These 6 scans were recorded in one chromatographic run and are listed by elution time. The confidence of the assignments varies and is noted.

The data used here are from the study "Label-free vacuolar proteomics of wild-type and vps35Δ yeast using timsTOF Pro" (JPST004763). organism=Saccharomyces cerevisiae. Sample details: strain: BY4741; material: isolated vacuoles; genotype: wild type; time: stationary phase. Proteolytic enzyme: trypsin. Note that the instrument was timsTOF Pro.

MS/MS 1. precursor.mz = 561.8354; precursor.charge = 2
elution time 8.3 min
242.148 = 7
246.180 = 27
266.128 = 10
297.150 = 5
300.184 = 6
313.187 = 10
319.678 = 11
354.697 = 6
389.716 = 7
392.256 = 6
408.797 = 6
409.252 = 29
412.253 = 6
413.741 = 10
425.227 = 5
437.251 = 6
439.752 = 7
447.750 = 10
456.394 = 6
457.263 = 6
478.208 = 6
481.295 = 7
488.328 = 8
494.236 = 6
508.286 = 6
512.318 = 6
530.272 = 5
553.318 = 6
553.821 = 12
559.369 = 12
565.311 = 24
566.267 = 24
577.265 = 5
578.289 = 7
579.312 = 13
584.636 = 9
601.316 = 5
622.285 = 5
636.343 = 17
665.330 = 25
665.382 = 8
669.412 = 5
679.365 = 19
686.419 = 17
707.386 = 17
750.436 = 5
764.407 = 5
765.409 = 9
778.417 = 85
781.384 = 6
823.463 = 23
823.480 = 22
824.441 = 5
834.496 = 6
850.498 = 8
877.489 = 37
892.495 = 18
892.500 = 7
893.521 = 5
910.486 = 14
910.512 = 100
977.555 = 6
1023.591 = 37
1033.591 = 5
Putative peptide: VLSHQAAAVVK [almost certain]
Peak assignments:
242.148 = 7 = internal AAV
246.180 = 27 = y2
266.128 = 10 = unassigned
297.150 = 5 = unassigned
300.184 = 6 = unassigned
313.187 = 10 = internal AAAV
319.678 = 11 = unassigned
354.697 = 6 = unassigned
389.716 = 7 = b8^2
392.256 = 6 = unassigned
408.797 = 6 = unassigned
409.252 = 29 = unassigned
412.253 = 6 = unassigned
413.741 = 10 = unassigned
425.227 = 5 = unassigned
437.251 = 6 = b4
439.752 = 7 = unassigned
447.750 = 10 = unassigned
456.394 = 6 = unassigned
457.263 = 6 = unassigned
478.208 = 6 = unassigned
481.295 = 7 = unassigned
488.328 = 8 = unassigned
494.236 = 6 = unassigned
508.286 = 6 = unassigned
512.318 = 6 = unassigned
530.272 = 5 = unassigned
553.318 = 6 = prec-NH3^2
553.821 = 12 = unassigned
559.369 = 12 = unassigned
565.311 = 24 = b5
566.267 = 24 = unassigned
577.265 = 5 = unassigned
578.289 = 7 = unassigned
579.312 = 13 = unassigned
584.636 = 9 = unassigned
601.316 = 5 = unassigned
622.285 = 5 = unassigned
636.343 = 17 = b6
665.330 = 25 = unassigned
665.382 = 8 = unassigned
669.412 = 5 = unassigned
679.365 = 19 = unassigned
686.419 = 17 = y7
707.386 = 17 = b7
750.436 = 5 = unassigned
764.407 = 5 = unassigned
765.409 = 9 = unassigned
778.417 = 85 = b8
781.384 = 6 = unassigned
823.463 = 23 = unassigned
823.480 = 22 = y8
824.441 = 5 = unassigned
834.496 = 6 = unassigned
850.498 = 8 = unassigned
877.489 = 37 = b9
892.495 = 18 = unassigned
892.500 = 7 = y9-H2O
893.521 = 5 = unassigned
910.486 = 14 = unassigned
910.512 = 100 = y9
977.555 = 6 = unassigned
1023.591 = 37 = y10
1033.591 = 5 = unassigned

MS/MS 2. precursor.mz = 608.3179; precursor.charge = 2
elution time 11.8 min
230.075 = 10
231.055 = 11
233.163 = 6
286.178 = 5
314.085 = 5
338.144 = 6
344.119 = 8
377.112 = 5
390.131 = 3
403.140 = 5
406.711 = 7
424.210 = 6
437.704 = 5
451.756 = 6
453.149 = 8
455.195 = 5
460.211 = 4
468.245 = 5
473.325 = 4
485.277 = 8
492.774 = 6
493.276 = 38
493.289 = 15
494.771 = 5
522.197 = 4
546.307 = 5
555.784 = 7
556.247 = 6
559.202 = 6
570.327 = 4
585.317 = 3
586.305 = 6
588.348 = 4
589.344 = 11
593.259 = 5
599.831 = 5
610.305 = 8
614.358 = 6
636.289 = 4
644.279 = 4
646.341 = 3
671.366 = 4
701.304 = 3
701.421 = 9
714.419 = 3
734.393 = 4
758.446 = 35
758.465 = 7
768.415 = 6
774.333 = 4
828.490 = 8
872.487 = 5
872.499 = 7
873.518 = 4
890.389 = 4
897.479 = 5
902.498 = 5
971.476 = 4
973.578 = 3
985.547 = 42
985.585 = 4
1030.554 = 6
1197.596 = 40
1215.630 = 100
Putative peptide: DDLNGLDVARK [highly likely]
Peak assignments:
230.075 = 10 = unassigned
231.055 = 11 = unassigned
233.163 = 6 = unassigned
286.178 = 5 = unassigned
314.085 = 5 = unassigned
338.144 = 6 = unassigned
344.119 = 8 = unassigned
377.112 = 5 = unassigned
390.131 = 3 = unassigned
403.140 = 5 = unassigned
406.711 = 7 = unassigned
424.210 = 6 = unassigned
437.704 = 5 = unassigned
451.756 = 6 = unassigned
453.149 = 8 = unassigned
455.195 = 5 = unassigned
460.211 = 4 = unassigned
468.245 = 5 = unassigned
473.325 = 4 = y4
485.277 = 8 = unassigned
492.774 = 6 = unassigned
493.276 = 38 = unassigned
493.289 = 15 = y9^2
494.771 = 5 = unassigned
522.197 = 4 = unassigned
546.307 = 5 = unassigned
555.784 = 7 = unassigned
556.247 = 6 = unassigned
559.202 = 6 = unassigned
570.327 = 4 = y5-H2O
585.317 = 3 = unassigned
586.305 = 6 = unassigned
588.348 = 4 = y5
589.344 = 11 = unassigned
593.259 = 5 = unassigned
599.831 = 5 = unassigned
610.305 = 8 = unassigned
614.358 = 6 = unassigned
636.289 = 4 = unassigned
644.279 = 4 = unassigned
646.341 = 3 = unassigned
671.366 = 4 = unassigned
701.304 = 3 = unassigned
701.421 = 9 = y6
714.419 = 3 = unassigned
734.393 = 4 = unassigned
758.446 = 35 = y7
758.465 = 7 = unassigned
768.415 = 6 = unassigned
774.333 = 4 = unassigned
828.490 = 8 = unassigned
872.487 = 5 = unassigned
872.499 = 7 = y8
873.518 = 4 = unassigned
890.389 = 4 = unassigned
897.479 = 5 = unassigned
902.498 = 5 = unassigned
971.476 = 4 = unassigned
973.578 = 3 = unassigned
985.547 = 42 = unassigned
985.585 = 4 = y9
1030.554 = 6 = unassigned
1197.596 = 40 = unassigned
1215.630 = 100 = prec

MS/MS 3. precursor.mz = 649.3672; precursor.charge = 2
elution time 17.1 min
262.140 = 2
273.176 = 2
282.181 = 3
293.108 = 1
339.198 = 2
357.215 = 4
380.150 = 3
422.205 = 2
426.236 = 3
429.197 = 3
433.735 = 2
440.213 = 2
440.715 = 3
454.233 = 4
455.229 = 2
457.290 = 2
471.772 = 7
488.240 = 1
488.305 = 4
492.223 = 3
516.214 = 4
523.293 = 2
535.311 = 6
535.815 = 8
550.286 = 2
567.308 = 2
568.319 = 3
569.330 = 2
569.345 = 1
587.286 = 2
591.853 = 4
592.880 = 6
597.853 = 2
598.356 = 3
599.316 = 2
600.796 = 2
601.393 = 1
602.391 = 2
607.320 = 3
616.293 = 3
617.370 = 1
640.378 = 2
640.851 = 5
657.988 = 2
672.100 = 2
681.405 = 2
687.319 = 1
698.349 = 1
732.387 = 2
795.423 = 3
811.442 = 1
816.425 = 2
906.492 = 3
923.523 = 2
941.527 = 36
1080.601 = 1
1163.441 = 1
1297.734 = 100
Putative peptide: DLKPENILLDK [more likely than not]; DIKPENILLDK [less likely]; DLKPENLLLDK [less likely]
Leucine and isoleucine cannot be told apart here.
Peak assignments, taking the likeliest candidate:
262.140 = 2 = y2
273.176 = 2 = unassigned
282.181 = 3 = unassigned
293.108 = 1 = unassigned
339.198 = 2 = b3-H2O
357.215 = 4 = b3
380.150 = 3 = unassigned
422.205 = 2 = unassigned
426.236 = 3 = unassigned
429.197 = 3 = unassigned
433.735 = 2 = unassigned
440.213 = 2 = unassigned
440.715 = 3 = unassigned
454.233 = 4 = unassigned
455.229 = 2 = unassigned
457.290 = 2 = unassigned
471.772 = 7 = unassigned
488.240 = 1 = unassigned
488.305 = 4 = y4
492.223 = 3 = unassigned
516.214 = 4 = unassigned
523.293 = 2 = unassigned
535.311 = 6 = y9^2
535.815 = 8 = unassigned
550.286 = 2 = unassigned
567.308 = 2 = b10-H2O^2
568.319 = 3 = unassigned
569.330 = 2 = unassigned
569.345 = 1 = unassigned
587.286 = 2 = unassigned
591.853 = 4 = y10^2
592.880 = 6 = unassigned
597.853 = 2 = unassigned
598.356 = 3 = unassigned
599.316 = 2 = unassigned
600.796 = 2 = unassigned
601.393 = 1 = y5
602.391 = 2 = unassigned
607.320 = 3 = unassigned
616.293 = 3 = unassigned
617.370 = 1 = unassigned
640.378 = 2 = prec-H2O^2
640.851 = 5 = prec-NH3^2
657.988 = 2 = unassigned
672.100 = 2 = unassigned
681.405 = 2 = unassigned
687.319 = 1 = unassigned
698.349 = 1 = unassigned
732.387 = 2 = unassigned
795.423 = 3 = unassigned
811.442 = 1 = unassigned
816.425 = 2 = unassigned
906.492 = 3 = b8-NH3
923.523 = 2 = b8
941.527 = 36 = y8
1080.601 = 1 = unassigned
1163.441 = 1 = unassigned
1297.734 = 100 = prec

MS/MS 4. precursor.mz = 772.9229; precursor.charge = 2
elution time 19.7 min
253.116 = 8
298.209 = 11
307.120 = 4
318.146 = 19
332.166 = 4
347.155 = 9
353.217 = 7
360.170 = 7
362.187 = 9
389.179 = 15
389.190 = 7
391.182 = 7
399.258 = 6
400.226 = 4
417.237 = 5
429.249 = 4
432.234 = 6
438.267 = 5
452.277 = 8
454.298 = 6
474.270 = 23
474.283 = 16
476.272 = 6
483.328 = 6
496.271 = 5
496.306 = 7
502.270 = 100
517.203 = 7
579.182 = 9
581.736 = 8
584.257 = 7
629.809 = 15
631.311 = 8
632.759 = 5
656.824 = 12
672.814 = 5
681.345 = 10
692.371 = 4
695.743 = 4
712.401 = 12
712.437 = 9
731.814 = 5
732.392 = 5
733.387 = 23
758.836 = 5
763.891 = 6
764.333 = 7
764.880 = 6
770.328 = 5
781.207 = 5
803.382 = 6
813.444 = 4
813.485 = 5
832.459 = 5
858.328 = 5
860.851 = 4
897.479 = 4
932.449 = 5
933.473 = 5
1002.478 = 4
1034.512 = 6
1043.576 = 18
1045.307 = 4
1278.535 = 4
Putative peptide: AIM[Oxidation]GLPLTPYPVEK [highly likely]
Peak assignments:
253.116 = 8 = unassigned
298.209 = 11 = unassigned
307.120 = 4 = unassigned
318.146 = 19 = internal IM[Oxidation]G
332.166 = 4 = b3
347.155 = 9 = unassigned
353.217 = 7 = unassigned
360.170 = 7 = unassigned
362.187 = 9 = unassigned
389.179 = 15 = unassigned
389.190 = 7 = b4
391.182 = 7 = unassigned
399.258 = 6 = unassigned
400.226 = 4 = unassigned
417.237 = 5 = unassigned
429.249 = 4 = unassigned
432.234 = 6 = unassigned
438.267 = 5 = unassigned
452.277 = 8 = unassigned
454.298 = 6 = unassigned
474.270 = 23 = unassigned
474.283 = 16 = unassigned
476.272 = 6 = unassigned
483.328 = 6 = unassigned
496.271 = 5 = unassigned
496.306 = 7 = unassigned
502.270 = 100 = b5
517.203 = 7 = unassigned
579.182 = 9 = unassigned
581.736 = 8 = unassigned
584.257 = 7 = unassigned
629.809 = 15 = unassigned
631.311 = 8 = unassigned
632.759 = 5 = unassigned
656.824 = 12 = unassigned
672.814 = 5 = unassigned
681.345 = 10 = unassigned
692.371 = 4 = unassigned
695.743 = 4 = unassigned
712.401 = 12 = b7
712.437 = 9 = unassigned
731.814 = 5 = unassigned
732.392 = 5 = y6
733.387 = 23 = unassigned
758.836 = 5 = unassigned
763.891 = 6 = unassigned
764.333 = 7 = unassigned
764.880 = 6 = unassigned
770.328 = 5 = unassigned
781.207 = 5 = unassigned
803.382 = 6 = unassigned
813.444 = 4 = b8
813.485 = 5 = unassigned
832.459 = 5 = unassigned
858.328 = 5 = unassigned
860.851 = 4 = unassigned
897.479 = 4 = unassigned
932.449 = 5 = unassigned
933.473 = 5 = unassigned
1002.478 = 4 = unassigned
1034.512 = 6 = unassigned
1043.576 = 18 = y9
1045.307 = 4 = unassigned
1278.535 = 4 = unassigned

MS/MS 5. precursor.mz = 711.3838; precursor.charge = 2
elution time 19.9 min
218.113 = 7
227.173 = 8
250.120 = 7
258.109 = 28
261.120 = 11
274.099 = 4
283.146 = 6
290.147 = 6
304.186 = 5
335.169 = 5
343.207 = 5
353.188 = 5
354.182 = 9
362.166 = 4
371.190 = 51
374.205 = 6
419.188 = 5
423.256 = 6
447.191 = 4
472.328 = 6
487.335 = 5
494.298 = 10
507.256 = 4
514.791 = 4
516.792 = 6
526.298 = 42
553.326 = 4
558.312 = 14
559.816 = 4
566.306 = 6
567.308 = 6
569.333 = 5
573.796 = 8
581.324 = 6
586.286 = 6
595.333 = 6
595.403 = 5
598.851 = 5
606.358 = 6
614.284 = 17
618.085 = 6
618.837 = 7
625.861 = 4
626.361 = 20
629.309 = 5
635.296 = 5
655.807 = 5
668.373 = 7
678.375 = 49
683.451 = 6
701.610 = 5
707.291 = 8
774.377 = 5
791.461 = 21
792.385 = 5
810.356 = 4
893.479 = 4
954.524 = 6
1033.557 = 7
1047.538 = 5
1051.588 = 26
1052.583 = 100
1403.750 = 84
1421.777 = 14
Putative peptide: QEIPYLPSAYIK [almost certain]
Peak assignments:
218.113 = 7 = unassigned
227.173 = 8 = unassigned
250.120 = 7 = unassigned
258.109 = 28 = b2
261.120 = 11 = unassigned
274.099 = 4 = unassigned
283.146 = 6 = unassigned
290.147 = 6 = unassigned
304.186 = 5 = unassigned
335.169 = 5 = unassigned
343.207 = 5 = unassigned
353.188 = 5 = b3-H2O
354.182 = 9 = unassigned
362.166 = 4 = unassigned
371.190 = 51 = b3
374.205 = 6 = internal IPY
419.188 = 5 = internal PSAY
423.256 = 6 = y3
447.191 = 4 = unassigned
472.328 = 6 = unassigned
487.335 = 5 = unassigned
494.298 = 10 = y4
507.256 = 4 = unassigned
514.791 = 4 = unassigned
516.792 = 6 = unassigned
526.298 = 42 = y9^2
553.326 = 4 = unassigned
558.312 = 14 = unassigned
559.816 = 4 = unassigned
566.306 = 6 = unassigned
567.308 = 6 = unassigned
569.333 = 5 = unassigned
573.796 = 8 = unassigned
581.324 = 6 = y5
586.286 = 6 = unassigned
595.333 = 6 = unassigned
595.403 = 5 = unassigned
598.851 = 5 = unassigned
606.358 = 6 = unassigned
614.284 = 17 = b5-NH3
618.085 = 6 = unassigned
618.837 = 7 = unassigned
625.861 = 4 = unassigned
626.361 = 20 = unassigned
629.309 = 5 = unassigned
635.296 = 5 = unassigned
655.807 = 5 = unassigned
668.373 = 7 = unassigned
678.375 = 49 = y6
683.451 = 6 = unassigned
701.610 = 5 = unassigned
707.291 = 8 = unassigned
774.377 = 5 = unassigned
791.461 = 21 = y7
792.385 = 5 = unassigned
810.356 = 4 = unassigned
893.479 = 4 = unassigned
954.524 = 6 = y8
1033.557 = 7 = y9-H2O
1047.538 = 5 = unassigned
1051.588 = 26 = y9
1052.583 = 100 = unassigned
1403.750 = 84 = unassigned
1421.777 = 14 = unassigned

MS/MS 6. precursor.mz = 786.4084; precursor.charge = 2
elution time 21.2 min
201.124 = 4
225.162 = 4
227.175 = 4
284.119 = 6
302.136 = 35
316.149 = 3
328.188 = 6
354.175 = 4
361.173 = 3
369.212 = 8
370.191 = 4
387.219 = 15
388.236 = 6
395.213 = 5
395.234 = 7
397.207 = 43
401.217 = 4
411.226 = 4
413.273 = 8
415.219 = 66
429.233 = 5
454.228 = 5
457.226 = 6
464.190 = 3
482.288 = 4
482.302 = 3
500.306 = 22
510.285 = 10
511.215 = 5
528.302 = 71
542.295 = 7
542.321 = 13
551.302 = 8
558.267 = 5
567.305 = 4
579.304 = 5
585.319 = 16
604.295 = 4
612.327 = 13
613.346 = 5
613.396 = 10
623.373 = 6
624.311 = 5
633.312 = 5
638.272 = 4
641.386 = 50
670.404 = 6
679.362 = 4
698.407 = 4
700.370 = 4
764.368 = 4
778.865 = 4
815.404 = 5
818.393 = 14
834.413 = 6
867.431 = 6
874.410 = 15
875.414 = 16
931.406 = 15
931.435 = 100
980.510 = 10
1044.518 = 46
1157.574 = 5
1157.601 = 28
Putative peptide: VDSIIIGGGM[Oxidation]AFTFK [almost certain]
Peak assignments:
201.124 = 4 = internal SI
225.162 = 4 = unassigned
227.175 = 4 = internal II
284.119 = 6 = unassigned
302.136 = 35 = b3
316.149 = 3 = internal DSI
328.188 = 6 = unassigned
354.175 = 4 = unassigned
361.173 = 3 = unassigned
369.212 = 8 = unassigned
370.191 = 4 = unassigned
387.219 = 15 = unassigned
388.236 = 6 = unassigned
395.213 = 5 = unassigned
395.234 = 7 = unassigned
397.207 = 43 = b4-H2O
401.217 = 4 = unassigned
411.226 = 4 = unassigned
413.273 = 8 = unassigned
415.219 = 66 = b4
429.233 = 5 = internal DSII
454.228 = 5 = unassigned
457.226 = 6 = unassigned
464.190 = 3 = unassigned
482.288 = 4 = unassigned
482.302 = 3 = unassigned
500.306 = 22 = a5
510.285 = 10 = unassigned
511.215 = 5 = unassigned
528.302 = 71 = b5
542.295 = 7 = y4
542.321 = 13 = unassigned
551.302 = 8 = unassigned
558.267 = 5 = unassigned
567.305 = 4 = unassigned
579.304 = 5 = y11^2
585.319 = 16 = unassigned
604.295 = 4 = unassigned
612.327 = 13 = unassigned
613.346 = 5 = unassigned
613.396 = 10 = unassigned
623.373 = 6 = b6-H2O
624.311 = 5 = unassigned
633.312 = 5 = unassigned
638.272 = 4 = unassigned
641.386 = 50 = b6
670.404 = 6 = unassigned
679.362 = 4 = y13^2
698.407 = 4 = b7
700.370 = 4 = unassigned
764.368 = 4 = unassigned
778.865 = 4 = unassigned
815.404 = 5 = unassigned
818.393 = 14 = unassigned
834.413 = 6 = unassigned
867.431 = 6 = y9-CH4SO
874.410 = 15 = y8
875.414 = 16 = y8 isotope
931.406 = 15 = unassigned
931.435 = 100 = y9
980.510 = 10 = unassigned
1044.518 = 46 = y10
1157.574 = 5 = unassigned
1157.601 = 28 = y11